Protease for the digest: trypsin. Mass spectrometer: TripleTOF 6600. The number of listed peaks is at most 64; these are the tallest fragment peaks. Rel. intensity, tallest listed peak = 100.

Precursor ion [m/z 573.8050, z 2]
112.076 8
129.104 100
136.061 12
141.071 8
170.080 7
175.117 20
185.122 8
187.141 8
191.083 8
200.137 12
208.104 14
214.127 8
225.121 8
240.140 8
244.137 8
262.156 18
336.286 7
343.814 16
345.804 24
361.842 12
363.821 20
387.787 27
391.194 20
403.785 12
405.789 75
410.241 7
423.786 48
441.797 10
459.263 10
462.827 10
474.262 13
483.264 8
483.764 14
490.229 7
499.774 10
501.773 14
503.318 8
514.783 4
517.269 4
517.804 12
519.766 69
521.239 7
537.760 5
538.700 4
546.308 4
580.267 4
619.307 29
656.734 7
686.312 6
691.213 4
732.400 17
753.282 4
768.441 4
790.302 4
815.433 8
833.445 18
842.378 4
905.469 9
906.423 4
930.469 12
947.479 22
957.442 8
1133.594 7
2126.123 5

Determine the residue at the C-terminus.
That is arginine (R).

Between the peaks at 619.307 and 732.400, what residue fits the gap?
The spacing of 113.093 matches leucine or isoleucine (L/I), whose residue mass is 113.084.

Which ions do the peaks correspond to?
y1	175.117
b2	200.137
y2-H2O	244.137
y3	391.194
y5	619.307
y6	732.400
y7-H2O	815.433
y7	833.445
y8-NH3	930.469
y8	947.479

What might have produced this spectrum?
AKNTLLDESR
Reliability: 0.90

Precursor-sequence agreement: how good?
The calculated m/z comes out at 573.8093, for an error of -7.5 ppm.

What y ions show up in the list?
y1, y3, y5, y6, y7 and y8.